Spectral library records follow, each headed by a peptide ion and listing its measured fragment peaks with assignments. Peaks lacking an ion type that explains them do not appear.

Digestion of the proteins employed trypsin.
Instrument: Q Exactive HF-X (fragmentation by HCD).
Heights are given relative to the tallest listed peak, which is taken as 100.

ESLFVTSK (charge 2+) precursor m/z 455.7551
120.082|100 [Imm-F]
335.197|64 [y_3]
129.104|57 [y_1-H2O]
581.337|52 [y_5]
434.266|48 [y_4]
234.148|30 [y_2]
147.115|27 [y_1]
102.057|16 [a_1]
130.088|13 [y_1-NH3]
694.422|12 [y_6]
199.074|12 [b_2-H2O]
189.089|10 [a_2]
312.159|8 [b_3-H2O]
416.254|7 [y_4-H2O]
459.229|7 [b_4-H2O]
Probability correct: 99%

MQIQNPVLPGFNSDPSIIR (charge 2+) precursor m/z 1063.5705
1202.632|100 [y_11]
585.380|53 [y_5]
260.109|43 [b_2]
1511.842|32 [y_14]
373.195|16 [b_3]
1315.720|16 [y_12]
615.299|15 [b_5]
598.272|13 [b_5-NH3]
356.198|11 [internal-IQN]
242.153|9 [internal-QI]
1626.891|9 [y_15 iso1]
501.255|9 [b_4]
924.511|9 [b_8]
794.396|9 [b_7-NH3]
1625.882|8 [y_15]
175.121|7 [y_1]
311.175|7 [internal-NPV]
811.430|6 [b_7]
104.055|6 [Imm-M]
901.486|5 [y_8]
197.131|5 [internal-PV]
Probability correct: 99%

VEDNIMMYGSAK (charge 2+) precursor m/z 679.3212
136.077|100 [Imm-Y]
787.357|51 [y_7]
201.126|47 [a_2]
229.121|33 [b_2]
1129.516|28 [y_10]
656.315|23 [y_6]
525.274|19 [y_5]
102.057|18 [Imm-E]
147.115|18 [y_1]
129.104|15 [y_1-H2O]
216.101|14 [internal-GSA]
362.212|13 [y_4]
900.442|11 [y_8]
Probability correct: 99%